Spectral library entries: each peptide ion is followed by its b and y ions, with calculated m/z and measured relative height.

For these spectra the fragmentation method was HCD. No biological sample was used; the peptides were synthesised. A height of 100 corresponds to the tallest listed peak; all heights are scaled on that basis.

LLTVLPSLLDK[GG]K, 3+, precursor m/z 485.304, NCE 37
1027.615 / 13% y8
914.531 / 77% y7
817.478 / 39% y6
730.446 / 25% y5
617.362 / 58% y4
540.376 / 5% b5
504.278 / 59% y3
457.769 / 34% y7^2
427.292 / 18% b4
389.251 / 100% y2
328.223 / 19% b3
227.175 / 39% b2
147.113 / 10% y1

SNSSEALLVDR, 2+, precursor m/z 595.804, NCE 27
989.526 / 75% y9
902.494 / 54% y8
815.462 / 49% y7
802.394 / 3% b8
689.310 / 5% b7
686.420 / 86% y6
615.382 / 64% y5
576.226 / 5% b6
552.288 / 2% y10^2
505.189 / 5% b5
502.298 / 81% y4
495.267 / 2% y9^2
389.214 / 53% y3
376.146 / 3% b4
290.146 / 32% y2
289.114 / 29% b3
202.082 / 100% b2
175.119 / 19% y1

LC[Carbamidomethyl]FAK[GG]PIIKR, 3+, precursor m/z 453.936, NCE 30
939.610 / 9% y7
868.573 / 10% y6
626.435 / 100% y5
623.858 / 26% y9^2
543.843 / 41% y8^2
529.382 / 4% y4
492.228 / 1% b4
470.309 / 22% y7^2
434.790 / 25% y6^2
421.190 / 2% b3
416.298 / 8% y3
313.721 / 6% y5^2
303.214 / 4% y2
274.122 / 16% b2
175.119 / 11% y1

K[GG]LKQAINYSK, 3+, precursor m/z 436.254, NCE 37
1064.610 / 1% y9
951.526 / 2% y8
823.431 / 3% y7
796.504 / 1% b6
695.372 / 18% y6
683.420 / 16% b5
624.335 / 25% y5
612.383 / 8% b4
511.251 / 80% y4
484.324 / 18% b3
397.208 / 55% y3
342.214 / 1% b5^2
306.695 / 3% b4^2
256.129 / 2% y4^2
242.666 / 4% b3^2
234.145 / 100% y2
199.108 / 4% y3^2
147.113 / 31% y1

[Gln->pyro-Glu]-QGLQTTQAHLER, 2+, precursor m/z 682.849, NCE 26
1190.580 / 19% b11
1083.554 / 6% y9
1061.537 / 19% b10
955.496 / 100% y8
948.453 / 25% b9
854.448 / 88% y7
811.394 / 22% b8
753.400 / 64% y6
740.357 / 6% b7
625.342 / 75% y5
612.299 / 5% b6
598.823 / 11% y10^2
554.305 / 74% y4
542.281 / 24% y9^2
511.251 / 42% b5
478.251 / 29% y8^2
427.728 / 11% y7^2
417.246 / 52% y3
410.203 / 45% b4
377.204 / 2% y6^2
304.162 / 36% y2
282.145 / 23% b3
175.119 / 33% y1